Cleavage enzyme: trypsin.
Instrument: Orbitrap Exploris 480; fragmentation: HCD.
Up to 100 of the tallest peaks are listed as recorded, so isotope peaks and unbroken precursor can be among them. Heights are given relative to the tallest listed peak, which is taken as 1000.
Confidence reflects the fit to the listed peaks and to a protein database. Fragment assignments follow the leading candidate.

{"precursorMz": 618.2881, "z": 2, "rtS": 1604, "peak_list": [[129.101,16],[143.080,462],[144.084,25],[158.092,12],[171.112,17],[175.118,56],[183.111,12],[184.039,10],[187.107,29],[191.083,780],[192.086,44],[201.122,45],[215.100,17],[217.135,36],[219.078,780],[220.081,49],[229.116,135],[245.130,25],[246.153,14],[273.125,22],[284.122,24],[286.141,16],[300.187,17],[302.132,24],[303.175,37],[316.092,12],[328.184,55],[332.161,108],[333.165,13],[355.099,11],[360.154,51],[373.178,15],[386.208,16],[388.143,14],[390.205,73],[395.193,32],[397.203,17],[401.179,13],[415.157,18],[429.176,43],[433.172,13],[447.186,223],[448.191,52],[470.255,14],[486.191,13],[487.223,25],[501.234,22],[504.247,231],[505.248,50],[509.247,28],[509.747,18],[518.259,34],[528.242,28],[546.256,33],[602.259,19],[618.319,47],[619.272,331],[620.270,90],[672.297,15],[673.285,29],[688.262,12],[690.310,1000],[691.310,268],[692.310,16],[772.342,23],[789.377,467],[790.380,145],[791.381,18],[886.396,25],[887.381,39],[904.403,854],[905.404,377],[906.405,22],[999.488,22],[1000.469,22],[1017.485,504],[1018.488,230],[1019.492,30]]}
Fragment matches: 175.118 [y1 +R] | 246.153 [y2 +A] | 303.175 [y3 +G] | 390.205 [y4 +S] | 504.247 [y5 +N] | 690.310 [y7 +AD] | 789.377 [y8 +V] | 395.193 [y8++] | 904.403 [y9 +D] | 1017.485 [y10 +L] | 509.247 [y10++] | 219.078 [b2 +SM] | 332.161 [b3 +L] | 447.186 [b4 +D] | 546.256 [b5 +V] | 158.092 [y1-NH3] | 373.178 [y4-NH3] | 487.223 [y5-NH3] | 672.297 [y7-H2O] | 673.285 [y7-NH3] | 886.396 [y9-H2O] | 887.381 [y9-NH3] | 429.176 [b4-H2O] | 528.242 [b5-H2O] | 191.083 [a2] | 518.259 [a5] | 171.112 [internal-VA] | 187.107 [internal-DV-CO] | 201.122 [internal-LD-CO] | 215.100 [internal-DV] | 217.135 [internal-ML-CO] | 229.116 [internal-LD] | 245.130 [internal-ML] | 328.184 [internal-LDV] | 360.154 [internal-MLD] | 388.143 [internal-ADNS] | 192.086 [a2 13C] | 220.081 [b2 13C] | 333.165 [b3 13C] | 448.191 [b4 13C] | 505.248 [y5 13C] | 509.747 [y10++ 13C] | 691.310 [y7 13C] | 692.310 [y7 13C2] | 790.380 [y8 13C] | 791.381 [y8 13C2] | 905.404 [y9 13C] | 906.405 [y9 13C2] | 1018.488 [y10 13C] | 1019.492 [y10 13C2]
Ranking:
1. SMLDVADNSGAR	99%
Modifications: none; Chemical formula: C48H82N16O20S; Bonds covered: 9 of 11; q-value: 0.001; Peptide ends: one end was not made by the enzyme